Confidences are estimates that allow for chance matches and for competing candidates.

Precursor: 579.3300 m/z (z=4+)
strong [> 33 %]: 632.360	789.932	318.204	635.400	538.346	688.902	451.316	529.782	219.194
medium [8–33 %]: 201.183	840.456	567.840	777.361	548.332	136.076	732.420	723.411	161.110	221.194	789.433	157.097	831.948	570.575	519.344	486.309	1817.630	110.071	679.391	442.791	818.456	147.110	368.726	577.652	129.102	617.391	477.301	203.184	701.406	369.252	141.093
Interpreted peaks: 136.08 (immonium Y), 318.20 (y_3++), 368.73 (y_4++), 442.79 (b_2++), 451.32 (y_1+), 477.30 (b_3-H2O++), 486.31 (b_3++), 538.35 (y_2+), 567.84 (b_4++), 617.39 (y_3-H2O+), 632.36 (b_5++), 635.40 (y_3+), 688.90 (b_6++), 723.41 (b_7-H2O++), 732.42 (b_7++), 789.93 (b_8++), 831.95 (b_9-NH3++), 840.46 (b_9++)
Call: [iTRAQ8plex]-K[iTRAQ8plex]FSYELSDTPSK[iTRAQ8plex] (99%)
Mods: an iTRAQ 8-plex tag on the N-terminus, an iTRAQ 8-plex tag on K1 and an iTRAQ 8-plex tag on K12; Calculated monoisotopic mass: 2313.2984 Da; Error: -3.3 ppm; Bonds covered: 10 of 11

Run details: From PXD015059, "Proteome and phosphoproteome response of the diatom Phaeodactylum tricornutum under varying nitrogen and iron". Species of origin: Phaeodactylum tricornutum. Conditions of this sample: material: cells; fraction: fraction 1. The instrument was LTQ Orbitrap Velos.